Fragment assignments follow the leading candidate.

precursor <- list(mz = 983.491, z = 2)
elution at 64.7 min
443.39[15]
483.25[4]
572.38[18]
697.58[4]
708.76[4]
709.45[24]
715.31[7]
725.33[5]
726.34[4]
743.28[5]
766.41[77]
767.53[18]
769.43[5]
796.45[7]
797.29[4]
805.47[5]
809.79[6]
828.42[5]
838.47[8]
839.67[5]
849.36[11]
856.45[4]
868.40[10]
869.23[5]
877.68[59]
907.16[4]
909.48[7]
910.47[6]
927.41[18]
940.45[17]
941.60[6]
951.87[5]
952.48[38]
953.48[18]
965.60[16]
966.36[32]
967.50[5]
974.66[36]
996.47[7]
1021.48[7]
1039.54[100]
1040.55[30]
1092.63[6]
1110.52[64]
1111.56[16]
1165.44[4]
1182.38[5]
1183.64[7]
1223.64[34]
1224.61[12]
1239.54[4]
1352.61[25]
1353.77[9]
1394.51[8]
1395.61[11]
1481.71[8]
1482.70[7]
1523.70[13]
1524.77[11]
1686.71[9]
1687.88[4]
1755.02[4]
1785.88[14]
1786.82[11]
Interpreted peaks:
443.39	y3 +YVR[Label:13C(6)]
572.38	y4 +E
709.45	y5 +H
766.41	y6 +G
952.48	y7 +W
1039.54	y8 +S
1110.52	y9 +A
1223.64	y10 +L
1352.61	y11 +E
1481.71	y12 +E
805.47	y13(2+) +Q
849.36	y14(2+) +S
877.68	y15(2+) +G
743.28	b7
856.45	b8 +L
927.41	b9 +A
1523.70	b14
1686.71	b15 +Y
1785.88	b16 +V
1021.48	y8-H2O
1092.63	y9-H2O
796.45	y13-H2O(2+)
868.40	y15-H2O(2+)
725.33	b7-H2O
838.47	b8-H2O
909.48	b9-H2O
996.47	b10-H2O
1183.64	b11-NH3
1239.54	b12-H2O
715.31	a7
828.42	a8
974.66	precursor-H2O(2+)
767.53	y6 13C
953.48	y7 13C
1040.55	y8 13C
1111.56	y9 13C
1224.61	y10 13C
1353.77	y11 13C
1482.70	y12 13C
1524.77	b14 13C
1687.88	b15 13C
1786.82	b16 13C
Best match: LVGSQEELASWGHEYVR[Label:13C(6)], secure
Mods: a heavy SILAC label on R17
Explained intensity: 83%
Cleavages seen: 15 of 16
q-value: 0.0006
From protein: 26S proteasome non-ATPase regulatory subunit 2 (Psmd2, Q8VDM4)
Protein positions: 144-160
Taxon: Mus musculus
Precursor neutral mass: 1964.967 Da
Stretches of unproven order: L1-V2

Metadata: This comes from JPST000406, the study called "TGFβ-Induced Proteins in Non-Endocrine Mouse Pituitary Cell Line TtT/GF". The sample was obtained from Mus musculus. Conditions of this sample: strain: TtT/GF; material: cultured cells; silac mix: vehicle (light) and SB431542 TGFβ receptor I inhibitor (heavy); fraction: fraction 5. For digestion, trypsin was used. Source instrument: LTQ Orbitrap. Fragment tolerance: 0.5 m/z.